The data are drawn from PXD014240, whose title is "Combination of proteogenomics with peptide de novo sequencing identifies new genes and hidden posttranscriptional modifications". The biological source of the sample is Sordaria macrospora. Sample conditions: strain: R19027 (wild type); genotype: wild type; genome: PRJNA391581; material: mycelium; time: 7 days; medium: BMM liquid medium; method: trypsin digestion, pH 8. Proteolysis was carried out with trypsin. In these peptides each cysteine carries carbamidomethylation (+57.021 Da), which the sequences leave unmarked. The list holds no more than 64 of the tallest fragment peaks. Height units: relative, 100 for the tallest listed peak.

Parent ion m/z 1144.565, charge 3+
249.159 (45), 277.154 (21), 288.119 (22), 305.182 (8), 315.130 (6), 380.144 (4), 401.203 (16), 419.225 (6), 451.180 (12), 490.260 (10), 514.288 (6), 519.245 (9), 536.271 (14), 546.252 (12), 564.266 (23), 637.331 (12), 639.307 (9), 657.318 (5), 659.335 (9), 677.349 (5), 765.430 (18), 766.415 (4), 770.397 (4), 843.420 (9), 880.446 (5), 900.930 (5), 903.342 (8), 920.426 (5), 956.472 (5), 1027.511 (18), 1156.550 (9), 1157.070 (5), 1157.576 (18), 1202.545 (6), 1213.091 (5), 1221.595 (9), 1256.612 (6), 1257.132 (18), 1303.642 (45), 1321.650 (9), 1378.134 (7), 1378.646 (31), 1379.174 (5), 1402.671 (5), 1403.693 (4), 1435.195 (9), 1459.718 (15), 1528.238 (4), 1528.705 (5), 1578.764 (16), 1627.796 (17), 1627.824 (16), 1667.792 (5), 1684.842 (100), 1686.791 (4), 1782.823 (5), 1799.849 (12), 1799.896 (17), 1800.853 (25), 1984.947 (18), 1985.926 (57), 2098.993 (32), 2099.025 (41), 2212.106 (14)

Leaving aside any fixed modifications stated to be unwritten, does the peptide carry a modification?
Yes, this peptide carries deamidation on N15.

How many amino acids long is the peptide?
Residue count: 31.

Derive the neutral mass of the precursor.
3430.673 Da, obtained as 3 × (m/z − 1.00728).

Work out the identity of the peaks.
249.159: a2, 277.154: b2, 288.119: internal TDA, 305.182: y3, 315.130: internal NEA, 380.144: internal YTD, 401.203: internal TDAI, 419.225: y4, 451.180: internal YTDA, 490.260: y5, 536.271: a5, 546.252: b5-H2O, 564.266: b5, 637.331: y6, 659.335: b6-H2O, 677.349: b6, 765.430: y7, 880.446: y8, 920.426: b8, 1027.511: y9, 1156.550: y10, 1157.070: y21^2, 1202.545: b11-H2O, 1256.612: y23^2, 1303.642: y11, 1459.718: y13, 1627.824: y15, 1667.792: y16-NH3, 1684.842: y16, 1782.823: y17-NH3, 1799.849: y17, 1800.853: y17+i, 1985.926: y18, 2099.025: y19, 2212.106: y20

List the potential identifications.
- LYTDAINEAQTILWN(+0.98)GPAGVFEFDKFANGTK - fairly confident, 90%

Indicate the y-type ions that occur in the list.
y3, y4, y5, y6, y7, y8, y9, y10, y11, y13, y15, y16, y17, y18, y19, y20, y21 and y23.

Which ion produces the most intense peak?
Peak m/z 1684.842 -> y16: the last 16 residues (GPAGVFEFDKFANGTK), charge 1+.

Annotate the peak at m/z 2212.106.
m/z 2212.106 corresponds to y20, i.e. the last 20 residues (ILWNGPAGVFEFDKFANGTK), charge 1+.

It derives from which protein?
Phosphoglycerate kinase (SMACR_03048, A0A8S8ZW14), residues 323 to 353.